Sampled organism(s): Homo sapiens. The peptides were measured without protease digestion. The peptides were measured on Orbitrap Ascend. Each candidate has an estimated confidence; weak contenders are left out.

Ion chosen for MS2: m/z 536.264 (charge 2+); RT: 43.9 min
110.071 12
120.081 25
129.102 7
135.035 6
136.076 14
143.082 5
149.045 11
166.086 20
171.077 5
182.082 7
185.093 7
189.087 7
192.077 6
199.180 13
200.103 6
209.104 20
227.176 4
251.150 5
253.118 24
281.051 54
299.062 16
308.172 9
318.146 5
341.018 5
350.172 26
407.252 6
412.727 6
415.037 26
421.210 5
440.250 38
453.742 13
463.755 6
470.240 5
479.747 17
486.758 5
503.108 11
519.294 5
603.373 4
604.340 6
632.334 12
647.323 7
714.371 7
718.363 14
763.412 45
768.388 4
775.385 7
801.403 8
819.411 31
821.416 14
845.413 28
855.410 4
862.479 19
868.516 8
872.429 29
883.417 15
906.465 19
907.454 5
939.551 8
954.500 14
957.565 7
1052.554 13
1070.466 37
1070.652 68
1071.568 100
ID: AQQRYATSF
Chance of being right: 98%
PTMs: none
Chemical formula: C47H70N14O15
Calculated monoisotopic mass: 1070.5145 Da
Backbone bonds with an ion: 5 of 8
From protein: La-related protein 4B (LARP4B, Q92615)
Measured neutral mass: 1070.513 Da
Ion assignments: 166.09 y1, 253.12 y2, 872.43 y7, 200.10 b2, 647.32 b5, 718.36 b6, 819.41 b7, 801.40 b7-H2O, 120.08 imm(F), 136.08 imm(Y)